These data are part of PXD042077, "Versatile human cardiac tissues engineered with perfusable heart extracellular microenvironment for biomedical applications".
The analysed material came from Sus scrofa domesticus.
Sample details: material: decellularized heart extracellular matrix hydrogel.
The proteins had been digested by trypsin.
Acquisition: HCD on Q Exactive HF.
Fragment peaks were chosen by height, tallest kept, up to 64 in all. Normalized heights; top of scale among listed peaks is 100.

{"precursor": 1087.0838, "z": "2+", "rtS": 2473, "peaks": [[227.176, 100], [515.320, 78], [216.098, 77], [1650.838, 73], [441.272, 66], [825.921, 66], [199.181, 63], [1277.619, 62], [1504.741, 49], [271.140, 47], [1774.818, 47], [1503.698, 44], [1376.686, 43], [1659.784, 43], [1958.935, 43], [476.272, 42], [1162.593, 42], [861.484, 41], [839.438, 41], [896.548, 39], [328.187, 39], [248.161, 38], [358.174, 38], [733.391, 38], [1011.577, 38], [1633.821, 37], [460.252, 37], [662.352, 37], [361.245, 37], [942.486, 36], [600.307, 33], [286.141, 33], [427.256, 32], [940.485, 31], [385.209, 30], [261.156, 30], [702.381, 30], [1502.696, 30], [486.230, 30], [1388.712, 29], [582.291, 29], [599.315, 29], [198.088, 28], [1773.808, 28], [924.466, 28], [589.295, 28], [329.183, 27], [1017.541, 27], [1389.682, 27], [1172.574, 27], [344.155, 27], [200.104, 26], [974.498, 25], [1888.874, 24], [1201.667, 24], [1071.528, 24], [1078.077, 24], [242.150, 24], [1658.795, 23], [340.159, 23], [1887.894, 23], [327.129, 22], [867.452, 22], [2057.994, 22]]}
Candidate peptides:
- ILVDVEKVDWDKAWDITK [very strong]
Mods: none
Molecular formula: C101H157N23O30
Calculated monoisotopic mass: 2172.1467 Da
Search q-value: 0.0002
Measured neutral mass: 2172.153 Da
Matched peaks: 199.18 is a2; 227.18 is b2; 248.16 is y2; 328.19 is int LVD; 361.25 is y3; 427.26 is int LVDV; 441.27 is b4; 476.27 is y4; 662.35 is y5; 733.39 is y6; 861.48 is y7; 896.55 is b8; 924.47 is y15^2+; 1011.58 is b9; 1078.08 is prec-H2O^2+; 1162.59 is y9; 1277.62 is y10; 1376.69 is y11; 1633.82 is y13
Likely also present: AAQSQLSQGDLVVAIDGVNTDTMTHLEAQNK, 3+, precursor 1085.54. Ions: 261.16 is y2; 271.14 is b3; 358.17 is b4; 460.25 is y4; 486.23 is b5; 589.30 is y5; 599.32 is b6; 702.38 is y6; 839.44 is y7; 940.49 is y8; 1071.53 is y9; 1172.57 is y10; 1502.70 is y13; 1773.81 is y16